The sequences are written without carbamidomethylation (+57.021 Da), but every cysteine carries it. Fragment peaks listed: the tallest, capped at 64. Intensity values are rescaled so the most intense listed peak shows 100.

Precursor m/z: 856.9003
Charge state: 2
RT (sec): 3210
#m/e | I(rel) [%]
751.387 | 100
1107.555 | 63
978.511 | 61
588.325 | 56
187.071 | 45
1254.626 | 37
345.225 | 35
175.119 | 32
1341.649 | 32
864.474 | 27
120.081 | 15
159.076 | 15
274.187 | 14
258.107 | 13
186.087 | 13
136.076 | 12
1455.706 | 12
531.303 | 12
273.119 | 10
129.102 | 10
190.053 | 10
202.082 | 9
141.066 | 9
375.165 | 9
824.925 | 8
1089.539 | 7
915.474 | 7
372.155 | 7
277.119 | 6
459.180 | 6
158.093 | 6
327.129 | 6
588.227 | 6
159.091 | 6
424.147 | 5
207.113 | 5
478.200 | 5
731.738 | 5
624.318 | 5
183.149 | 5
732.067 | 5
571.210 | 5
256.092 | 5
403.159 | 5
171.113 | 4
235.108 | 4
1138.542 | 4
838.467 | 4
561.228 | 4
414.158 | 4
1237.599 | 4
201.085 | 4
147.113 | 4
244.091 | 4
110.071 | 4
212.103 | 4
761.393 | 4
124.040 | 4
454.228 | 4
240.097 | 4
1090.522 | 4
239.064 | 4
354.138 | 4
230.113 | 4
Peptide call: GEANSFENIYGWAVR
Confidence: 90%
Theoretical neutral mass: 1711.7954 Da
Error: -5.5 ppm
Explained intensity: 82%
Backbone bonds with an ion: 13 of 14
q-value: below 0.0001
Observed mass: 1711.786 Da
Order not shown by the fragments: G1-E2
Ions assigned:
120.081 → imm(F)
136.076 → imm(Y)
158.093 → y1-NH3
159.076 → a2
159.091 → imm(W)
171.113 → AV internal
175.119 → y1
186.087 → AN internal
187.071 → b2
201.085 → EA internal
202.082 → NS internal
207.113 → SF-CO internal
230.113 → a3
235.108 → SF internal
240.097 → b3-H2O
244.091 → EN internal
258.107 → b3
273.119 → ANS internal
274.187 → y2
277.119 → FE internal
345.225 → y3
354.138 → b4-H2O
372.155 → b4
459.180 → b5
531.303 → y4
588.325 → y5
751.387 → y6
864.474 → y7
978.511 → y8
1089.539 → y9-H2O
1090.522 → y9-NH3
1107.555 → y9
1237.599 → y10-NH3
1254.626 → y10
1341.649 → y11
1455.706 → y12

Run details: enzyme=trypsin. Run on Q Exactive, fragmented with HCD.